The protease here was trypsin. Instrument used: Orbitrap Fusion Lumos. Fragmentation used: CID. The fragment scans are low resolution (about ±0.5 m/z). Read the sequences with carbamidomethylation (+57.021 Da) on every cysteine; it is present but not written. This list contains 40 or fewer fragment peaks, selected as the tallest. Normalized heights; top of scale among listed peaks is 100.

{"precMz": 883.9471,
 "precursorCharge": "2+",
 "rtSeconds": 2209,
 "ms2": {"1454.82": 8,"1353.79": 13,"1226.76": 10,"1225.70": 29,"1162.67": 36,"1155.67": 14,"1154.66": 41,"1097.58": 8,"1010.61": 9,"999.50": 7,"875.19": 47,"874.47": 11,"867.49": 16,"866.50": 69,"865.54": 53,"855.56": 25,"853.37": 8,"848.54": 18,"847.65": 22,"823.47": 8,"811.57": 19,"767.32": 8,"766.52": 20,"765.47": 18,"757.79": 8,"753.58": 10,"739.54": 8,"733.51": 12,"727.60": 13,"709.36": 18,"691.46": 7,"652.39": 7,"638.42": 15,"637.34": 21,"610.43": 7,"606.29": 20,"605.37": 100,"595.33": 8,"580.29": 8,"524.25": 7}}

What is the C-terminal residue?
Arginine, R.

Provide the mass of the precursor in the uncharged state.
1765.880 Da [(m/z − 1.00728) × 2].

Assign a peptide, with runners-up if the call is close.
GPSATQAGSYNKPGYLR [0.99]

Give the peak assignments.
ion	m/z
b6-H2O	524.25
b7-H2O	595.33
y5	605.37
y5 iso1	606.29
b8-H2O	652.39
y6	733.51
b9-H2O	739.54
y7	847.65
y16^2+	855.56
prec-H2O^2+	875.19
y8	1010.61
y9	1097.58
y10	1154.66
y10 iso1	1155.67
b12	1162.67
y11	1225.70
y11 iso1	1226.76
y12	1353.79
y13	1454.82